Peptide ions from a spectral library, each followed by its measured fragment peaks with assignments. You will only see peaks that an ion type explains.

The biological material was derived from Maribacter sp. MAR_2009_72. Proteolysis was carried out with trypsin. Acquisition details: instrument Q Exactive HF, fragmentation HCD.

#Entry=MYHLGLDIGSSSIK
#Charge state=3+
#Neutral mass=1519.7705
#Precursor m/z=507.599
          Product m/z    Relative intensity                 label
              110.072                   432            immonium H
              129.102                   592                y1-H2O
              130.086                   195                y1-NH3
              136.076                   512            immonium Y
              147.113                   357                    y1
              260.198                    91                    y2
              415.697                   136                  b7++
              432.168                   288                    b3
              434.262                   111                    y4
              521.300                   168                    y5
              545.255                   103                    b4
              560.301                   132                y6-H2O
              578.315                   999                    y6
              602.280                   125                    b5
              691.405                   145                    y7
              715.363                    96                    b6
              830.386                   518                    b7
Confidence: secure